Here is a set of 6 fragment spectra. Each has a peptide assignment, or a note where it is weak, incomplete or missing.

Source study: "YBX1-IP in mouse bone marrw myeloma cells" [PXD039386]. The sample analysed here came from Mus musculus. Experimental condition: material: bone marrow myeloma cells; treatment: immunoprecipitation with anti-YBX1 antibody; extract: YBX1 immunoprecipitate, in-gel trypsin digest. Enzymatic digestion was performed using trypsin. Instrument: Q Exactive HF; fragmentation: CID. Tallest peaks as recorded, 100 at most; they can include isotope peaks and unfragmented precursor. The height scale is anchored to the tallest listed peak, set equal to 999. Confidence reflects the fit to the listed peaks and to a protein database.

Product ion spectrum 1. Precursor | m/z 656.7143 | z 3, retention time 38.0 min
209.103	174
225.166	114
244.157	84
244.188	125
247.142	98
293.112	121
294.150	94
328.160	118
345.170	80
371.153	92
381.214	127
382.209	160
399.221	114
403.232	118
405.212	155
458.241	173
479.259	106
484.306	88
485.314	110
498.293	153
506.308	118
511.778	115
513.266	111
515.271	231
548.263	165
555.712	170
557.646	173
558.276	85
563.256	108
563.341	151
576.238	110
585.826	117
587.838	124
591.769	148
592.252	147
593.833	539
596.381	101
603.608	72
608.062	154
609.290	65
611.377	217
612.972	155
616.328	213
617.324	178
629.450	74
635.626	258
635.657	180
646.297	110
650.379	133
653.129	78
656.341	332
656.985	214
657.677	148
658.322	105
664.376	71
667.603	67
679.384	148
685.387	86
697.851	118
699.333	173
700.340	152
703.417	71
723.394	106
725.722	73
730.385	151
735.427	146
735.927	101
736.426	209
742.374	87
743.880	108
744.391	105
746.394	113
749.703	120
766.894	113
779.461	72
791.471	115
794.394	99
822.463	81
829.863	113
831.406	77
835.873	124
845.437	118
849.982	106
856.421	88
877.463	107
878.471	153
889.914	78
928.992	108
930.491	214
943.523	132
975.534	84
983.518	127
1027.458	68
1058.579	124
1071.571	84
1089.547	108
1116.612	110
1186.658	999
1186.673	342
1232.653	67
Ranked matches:
* LVVAM[Dioxidation]SRARLGLYIFAR: unlikely
Identified fragments:
506.308 y4
593.833 b11(2+)
650.379 b12(2+)
703.417 y12-NH3(2+)
723.394 b13-NH3(2+)
779.461 b14-H2O(2+)
822.463 y7-NH3
878.471 y15(2+)
1186.673 b11

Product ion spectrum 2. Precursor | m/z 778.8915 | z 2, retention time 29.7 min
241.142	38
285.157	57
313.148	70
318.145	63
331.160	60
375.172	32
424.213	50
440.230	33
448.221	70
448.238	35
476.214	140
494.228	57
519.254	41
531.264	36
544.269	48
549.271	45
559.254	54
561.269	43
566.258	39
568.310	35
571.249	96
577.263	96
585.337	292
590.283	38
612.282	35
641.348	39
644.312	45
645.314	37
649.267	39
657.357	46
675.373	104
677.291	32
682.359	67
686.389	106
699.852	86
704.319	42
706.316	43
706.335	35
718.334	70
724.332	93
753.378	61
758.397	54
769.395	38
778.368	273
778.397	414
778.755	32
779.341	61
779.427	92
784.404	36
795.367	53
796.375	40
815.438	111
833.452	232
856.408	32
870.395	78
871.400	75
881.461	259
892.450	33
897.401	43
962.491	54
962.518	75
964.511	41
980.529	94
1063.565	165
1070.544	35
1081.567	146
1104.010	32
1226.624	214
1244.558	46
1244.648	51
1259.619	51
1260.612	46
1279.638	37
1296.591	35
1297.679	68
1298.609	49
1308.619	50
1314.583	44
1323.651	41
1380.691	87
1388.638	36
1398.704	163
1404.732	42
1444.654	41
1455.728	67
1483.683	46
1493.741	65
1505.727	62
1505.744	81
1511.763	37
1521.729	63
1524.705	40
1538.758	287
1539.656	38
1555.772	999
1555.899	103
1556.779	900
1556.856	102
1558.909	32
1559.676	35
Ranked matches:
* TGTAYT[Dehydrated]FFTPNNIK: probable
Intensity explained: 38%
Stretches of unproven order: P10-K14
Identified fragments:
313.148 b4-H2O
318.145 AYT[Dehydrated] internal
331.160 b4
476.214 b5-H2O
494.228 b5
549.271 a6
559.254 b6-H2O
568.310 y5-NH3
577.263 b6
585.337 y5
686.389 y6
699.852 y12(2+)
706.316 b7-H2O
724.332 b7
815.438 y7-H2O
833.452 y7
962.518 y8-H2O
980.529 y8
1063.565 y9
1226.624 y10
1279.638 y11-H2O
1297.679 y11
1380.691 y12-H2O
1398.704 y12
1455.728 y13
1556.779 precursor

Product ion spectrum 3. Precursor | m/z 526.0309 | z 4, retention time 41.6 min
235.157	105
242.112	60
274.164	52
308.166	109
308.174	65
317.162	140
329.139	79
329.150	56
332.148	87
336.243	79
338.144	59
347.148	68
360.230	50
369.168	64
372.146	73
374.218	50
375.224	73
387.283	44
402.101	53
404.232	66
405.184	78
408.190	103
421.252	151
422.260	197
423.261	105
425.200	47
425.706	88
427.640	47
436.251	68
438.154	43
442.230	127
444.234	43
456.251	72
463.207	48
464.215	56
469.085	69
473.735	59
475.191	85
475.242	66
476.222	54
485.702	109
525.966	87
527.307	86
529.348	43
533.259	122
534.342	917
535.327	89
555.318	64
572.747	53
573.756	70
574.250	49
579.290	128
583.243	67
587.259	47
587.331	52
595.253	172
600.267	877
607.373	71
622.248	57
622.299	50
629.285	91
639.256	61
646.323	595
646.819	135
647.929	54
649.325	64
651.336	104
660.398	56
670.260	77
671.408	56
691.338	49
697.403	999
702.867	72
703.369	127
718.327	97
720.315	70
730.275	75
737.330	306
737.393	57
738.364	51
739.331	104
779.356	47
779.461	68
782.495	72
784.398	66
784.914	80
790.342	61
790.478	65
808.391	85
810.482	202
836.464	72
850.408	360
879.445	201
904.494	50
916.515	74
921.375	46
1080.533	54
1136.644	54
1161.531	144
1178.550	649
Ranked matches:
* LH[Carbamidomethyl]LIYLINDVLHHC[Carbamidomethyl]QR: possible
* [Carbamidomethyl]-LHLIYLINDVLHHC[Carbamidomethyl]QR: unlikely
Too few site-determining ions to place the modification firmly.
Identified fragments for the leading candidate:
308.174 b2
317.162 y7(3+)
369.168 y5(2+)
421.252 b3
425.706 y6(2+)
442.230 INDV internal
463.207 y3
475.242 y7(2+)
534.342 b4
583.243 y4-NH3
600.267 y4
646.323 y10(2+)
646.819 y10(2+) M+1
697.403 b5
702.867 y11(2+)
737.330 y5
782.495 a6
784.398 y12(2+)
810.482 b6
850.408 y6
1161.531 y9-NH3
1178.550 y9

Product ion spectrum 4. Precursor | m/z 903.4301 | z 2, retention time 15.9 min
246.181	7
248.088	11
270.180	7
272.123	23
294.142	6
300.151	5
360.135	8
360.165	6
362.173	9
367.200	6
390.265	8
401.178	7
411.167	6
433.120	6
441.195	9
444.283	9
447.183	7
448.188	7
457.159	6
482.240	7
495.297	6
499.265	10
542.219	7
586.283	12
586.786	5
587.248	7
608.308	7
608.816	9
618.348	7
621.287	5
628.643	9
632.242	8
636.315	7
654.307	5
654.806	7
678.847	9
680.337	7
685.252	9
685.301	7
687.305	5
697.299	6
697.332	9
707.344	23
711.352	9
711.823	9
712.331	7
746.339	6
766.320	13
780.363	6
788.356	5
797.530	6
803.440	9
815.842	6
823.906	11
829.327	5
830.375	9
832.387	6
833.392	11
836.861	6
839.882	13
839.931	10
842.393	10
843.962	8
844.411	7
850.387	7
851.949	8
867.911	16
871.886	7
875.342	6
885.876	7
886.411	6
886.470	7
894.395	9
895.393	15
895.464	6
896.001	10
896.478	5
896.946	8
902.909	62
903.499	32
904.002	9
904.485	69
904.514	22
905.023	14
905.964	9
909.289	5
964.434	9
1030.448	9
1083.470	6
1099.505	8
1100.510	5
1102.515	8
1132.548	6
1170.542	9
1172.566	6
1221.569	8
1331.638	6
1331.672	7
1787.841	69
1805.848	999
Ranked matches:
* AAELNHAQESMEGYKK: probable
Intensity explained: 58%
Termini: one end was not made by the enzyme
Stretches of unproven order: L4-N5, Q8-E9, S10-E12, G13-Y14
Identified fragments:
272.123 b3
367.200 b4-H2O
495.297 y4
636.315 b6
654.307 y11(2+)
654.806 y11(2+) M+1
707.344 b7
766.320 b14(2+)
830.375 b15(2+)
832.387 y14(2+)
842.393 y7
867.911 y15(2+)
964.434 b9
1099.505 y9
1100.510 y9 M+1
1170.542 y10
1805.848 precursor

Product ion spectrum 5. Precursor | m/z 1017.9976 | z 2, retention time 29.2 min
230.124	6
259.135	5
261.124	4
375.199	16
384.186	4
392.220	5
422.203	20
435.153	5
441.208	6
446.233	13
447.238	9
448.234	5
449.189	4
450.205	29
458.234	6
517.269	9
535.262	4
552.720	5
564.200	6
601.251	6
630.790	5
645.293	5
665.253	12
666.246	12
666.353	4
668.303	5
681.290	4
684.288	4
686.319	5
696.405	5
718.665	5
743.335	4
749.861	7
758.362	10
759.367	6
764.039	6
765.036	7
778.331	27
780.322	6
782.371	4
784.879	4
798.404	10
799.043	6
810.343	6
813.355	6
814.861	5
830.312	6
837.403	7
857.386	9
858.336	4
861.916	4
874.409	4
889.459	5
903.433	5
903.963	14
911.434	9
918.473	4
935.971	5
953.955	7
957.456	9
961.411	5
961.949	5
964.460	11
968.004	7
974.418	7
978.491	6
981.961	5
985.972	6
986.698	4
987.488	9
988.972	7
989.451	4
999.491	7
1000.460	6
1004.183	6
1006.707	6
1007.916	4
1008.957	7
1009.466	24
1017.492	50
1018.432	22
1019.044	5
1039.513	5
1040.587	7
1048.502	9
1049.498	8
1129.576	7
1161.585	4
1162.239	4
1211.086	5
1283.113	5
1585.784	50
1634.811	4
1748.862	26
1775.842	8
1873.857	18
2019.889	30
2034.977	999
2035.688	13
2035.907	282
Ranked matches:
* [Carbamidomethyl]-TAGYPNVNIHNFTTSWR: possible
Identified fragments:
259.135 a3
422.203 a4
448.234 y3
450.205 b4
743.335 b7-NH3
784.879 y13-NH3(2+)
857.386 b8-NH3
874.409 b8
903.433 y15(2+)
911.434 y7
987.488 b9
1009.466 precursor-NH3(2+)
1048.502 y8
1049.498 y8 M+1
1161.585 y9
1585.784 y13
1748.862 y14
2034.977 precursor

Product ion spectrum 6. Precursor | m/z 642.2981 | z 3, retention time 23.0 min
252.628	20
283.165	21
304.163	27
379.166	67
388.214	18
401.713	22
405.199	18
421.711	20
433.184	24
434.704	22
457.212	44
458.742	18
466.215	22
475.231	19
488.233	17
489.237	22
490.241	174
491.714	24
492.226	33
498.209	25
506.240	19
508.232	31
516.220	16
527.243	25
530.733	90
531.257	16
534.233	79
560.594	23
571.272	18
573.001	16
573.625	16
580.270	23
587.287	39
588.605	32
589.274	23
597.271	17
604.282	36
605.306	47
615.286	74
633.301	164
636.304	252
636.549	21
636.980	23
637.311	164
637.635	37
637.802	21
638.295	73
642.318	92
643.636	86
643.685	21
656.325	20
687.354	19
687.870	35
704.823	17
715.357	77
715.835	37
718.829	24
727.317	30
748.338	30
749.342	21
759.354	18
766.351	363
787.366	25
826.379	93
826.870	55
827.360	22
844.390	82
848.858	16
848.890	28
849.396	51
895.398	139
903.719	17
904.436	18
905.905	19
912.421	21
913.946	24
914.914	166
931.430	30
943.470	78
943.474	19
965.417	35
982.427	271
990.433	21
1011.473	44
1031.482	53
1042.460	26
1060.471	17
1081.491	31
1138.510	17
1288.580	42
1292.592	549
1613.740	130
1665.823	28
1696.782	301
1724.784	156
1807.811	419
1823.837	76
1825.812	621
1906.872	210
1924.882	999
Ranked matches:
* VET[Dehydrated]PSHPGGVSEEFWER: likely
* VETPS[Dehydrated]HPGGVSEEFWER: unlikely
Too few site-determining ions to place the modification firmly.
Identified fragments for the leading candidate:
304.163 y2
490.241 y3
491.714 y7(2+)
527.243 PGGVSE internal
571.272 b12-H2O(2+)
580.270 b12(2+)
589.274 y10-H2O(2+)
605.306 a6
615.286 b6-H2O
633.301 b6
636.304 precursor-H2O(3+)
637.802 y11-H2O(2+)
638.295 y11-NH3(2+)
748.338 y5-H2O
749.342 y5-H2O M+1
766.351 y5
787.366 b8
826.379 b9-H2O
844.390 b9
848.890 y15(2+)
849.396 y15(2+) M+1
895.398 y6
943.470 b10
965.417 y7-NH3
982.427 y7
1081.491 y8
1138.510 y9
1288.580 b13
1292.592 y11
1613.740 y14
1696.782 y15
1807.811 y16-H2O
1825.812 y16
1924.882 precursor